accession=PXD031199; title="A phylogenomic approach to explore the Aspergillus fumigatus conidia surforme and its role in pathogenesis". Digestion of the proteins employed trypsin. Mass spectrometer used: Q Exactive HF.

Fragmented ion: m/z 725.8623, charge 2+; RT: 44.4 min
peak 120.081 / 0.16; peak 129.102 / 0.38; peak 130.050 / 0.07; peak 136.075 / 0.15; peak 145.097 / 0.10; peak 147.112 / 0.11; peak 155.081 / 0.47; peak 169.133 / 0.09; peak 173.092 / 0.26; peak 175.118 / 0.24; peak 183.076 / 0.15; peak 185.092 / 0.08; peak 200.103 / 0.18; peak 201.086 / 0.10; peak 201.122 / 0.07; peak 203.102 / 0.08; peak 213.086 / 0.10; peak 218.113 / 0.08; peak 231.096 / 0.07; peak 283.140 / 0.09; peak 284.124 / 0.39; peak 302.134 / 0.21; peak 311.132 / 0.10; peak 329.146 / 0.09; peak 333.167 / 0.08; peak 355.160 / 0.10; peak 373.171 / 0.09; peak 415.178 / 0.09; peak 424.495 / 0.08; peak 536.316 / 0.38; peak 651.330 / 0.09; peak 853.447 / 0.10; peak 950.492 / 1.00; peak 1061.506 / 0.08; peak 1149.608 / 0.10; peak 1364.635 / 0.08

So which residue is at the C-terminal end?
R (arginine).

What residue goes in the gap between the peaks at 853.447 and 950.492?
The gap is 97.045, which matches proline (P), residue mass 97.053.

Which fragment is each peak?
- y1 +R, 175.12
- y4 +FLT, 536.32
- y7 +TTD, 853.45
- y8 +P, 950.49
- b2 +AT, 173.09
- b3 +E, 302.13
- b4 +A, 373.17
- b2-18, 155.08
- b3-18, 284.12
- b4-18, 355.16
- a2, 145.10
- internal EA-18, 183.08
- internal TT-18, 185.09
- internal AQ, 200.10
- internal EA, 201.09
- internal TT, 203.10
- internal TE-18, 213.09
- internal TE, 231.10
- internal EAQ-18, 311.13
- internal EAQ, 329.15
- internal PTTD, 415.18
- immonium F, 120.08

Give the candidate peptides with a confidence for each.
#1 ATEAQPTTDFLTR | high, 99%

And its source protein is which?
Large ribosomal subunit protein uL4m (IFM46972_01824, A0A8H3RNN9, Aspergillus udagawae), residues 41 to 53 (shared; other genes: 4).